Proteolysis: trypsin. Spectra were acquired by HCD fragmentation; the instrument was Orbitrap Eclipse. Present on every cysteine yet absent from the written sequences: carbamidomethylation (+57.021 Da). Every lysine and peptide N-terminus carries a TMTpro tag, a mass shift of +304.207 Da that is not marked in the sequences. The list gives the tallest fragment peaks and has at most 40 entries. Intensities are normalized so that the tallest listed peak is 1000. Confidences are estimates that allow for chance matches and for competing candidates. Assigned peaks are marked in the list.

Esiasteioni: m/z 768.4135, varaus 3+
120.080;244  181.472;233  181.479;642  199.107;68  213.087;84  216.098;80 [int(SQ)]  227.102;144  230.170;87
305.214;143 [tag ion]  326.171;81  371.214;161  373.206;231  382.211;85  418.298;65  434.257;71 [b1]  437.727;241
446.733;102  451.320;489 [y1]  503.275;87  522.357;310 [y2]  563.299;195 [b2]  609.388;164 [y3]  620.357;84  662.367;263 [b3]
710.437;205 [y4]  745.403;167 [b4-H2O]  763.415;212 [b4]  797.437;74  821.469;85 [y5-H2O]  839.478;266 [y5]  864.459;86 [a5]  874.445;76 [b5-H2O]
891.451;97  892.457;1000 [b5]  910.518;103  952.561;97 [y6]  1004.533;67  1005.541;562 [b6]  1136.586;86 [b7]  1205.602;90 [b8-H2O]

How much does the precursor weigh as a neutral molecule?
Using (m/z − 1.00728) × 3, the mass is 2302.219 Da.

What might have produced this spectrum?
EEVTELMSQIETSAK [confident]

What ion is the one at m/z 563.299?
It is b2 at m/z 563.299: the first 2 residues (EE), charge 1+.